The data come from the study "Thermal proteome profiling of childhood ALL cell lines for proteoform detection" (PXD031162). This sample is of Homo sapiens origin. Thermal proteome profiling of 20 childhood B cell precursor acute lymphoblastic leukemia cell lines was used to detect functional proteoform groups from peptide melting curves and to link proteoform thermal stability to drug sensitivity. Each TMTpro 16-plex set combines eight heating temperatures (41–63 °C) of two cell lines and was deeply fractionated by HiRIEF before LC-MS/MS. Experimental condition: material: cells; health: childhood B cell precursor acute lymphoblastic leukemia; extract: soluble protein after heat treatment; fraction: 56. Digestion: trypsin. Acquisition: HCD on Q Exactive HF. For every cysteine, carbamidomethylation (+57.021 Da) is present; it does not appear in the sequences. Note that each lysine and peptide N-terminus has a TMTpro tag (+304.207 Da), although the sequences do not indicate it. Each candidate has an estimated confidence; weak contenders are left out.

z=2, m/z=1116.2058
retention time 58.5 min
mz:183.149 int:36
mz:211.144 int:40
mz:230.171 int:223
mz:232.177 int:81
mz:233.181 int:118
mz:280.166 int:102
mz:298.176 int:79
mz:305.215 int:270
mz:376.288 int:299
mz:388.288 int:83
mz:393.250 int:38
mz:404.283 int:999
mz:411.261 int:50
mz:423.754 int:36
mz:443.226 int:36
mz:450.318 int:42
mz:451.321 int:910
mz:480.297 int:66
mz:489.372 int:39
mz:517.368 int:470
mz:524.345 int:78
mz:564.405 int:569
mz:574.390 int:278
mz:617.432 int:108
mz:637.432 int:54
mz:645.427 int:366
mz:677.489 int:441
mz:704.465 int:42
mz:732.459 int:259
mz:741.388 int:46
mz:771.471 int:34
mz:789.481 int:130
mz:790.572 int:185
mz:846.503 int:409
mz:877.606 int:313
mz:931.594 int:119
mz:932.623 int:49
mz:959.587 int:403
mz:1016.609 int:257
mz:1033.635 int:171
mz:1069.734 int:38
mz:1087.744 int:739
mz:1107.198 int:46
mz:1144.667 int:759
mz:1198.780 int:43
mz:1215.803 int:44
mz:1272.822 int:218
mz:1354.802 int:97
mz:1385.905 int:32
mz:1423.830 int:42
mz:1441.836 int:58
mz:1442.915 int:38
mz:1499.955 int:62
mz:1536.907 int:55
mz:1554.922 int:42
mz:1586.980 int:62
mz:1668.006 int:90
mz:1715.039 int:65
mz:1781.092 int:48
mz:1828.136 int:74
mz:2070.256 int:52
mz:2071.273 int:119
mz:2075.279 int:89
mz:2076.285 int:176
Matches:
- VLGASGGIGQPLSLLLK (high, 99%)
Modifications: only the fixed ones
Formula: C90[13C]14H181N21[15N]4O27
Protein's organism: Homo sapiens
Precursor neutral mass: 2230.397 Da
Peptide ends: one end was not made by the enzyme
Interpreted peaks:
ion	m/z
internal-PL-CO	183.149
internal-PL	211.144
internal-PLS-H2O	280.166
internal-PLS	298.176
whole tag	305.215
a1	376.288
b1	404.283
internal-PLSL	411.261
y1	451.321
a2	489.372
b2	517.368
internal-PLSLL	524.345
y2	564.405
b3	574.390
a4	617.432
internal-PLSLLL	637.432
b4	645.427
y3	677.489
a5	704.465
b5	732.459
b6-H2O	771.471
b6	789.481
y4	790.572
b7	846.503
y5	877.606
a8	931.594
b8	959.587
b9	1016.609
y7-H2O	1069.734
y7	1087.744
p-H2O++	1107.198
b10	1144.667
y8-NH3	1198.780
y8	1215.803
y9	1272.822
b12	1354.802
y10	1385.905
b13-H2O	1423.830
b13	1441.836
y12	1499.955
b14-H2O	1536.907
b14	1554.922
y13	1586.980
b15	1668.006
y15	1715.039
b16	1781.092
y16	1828.136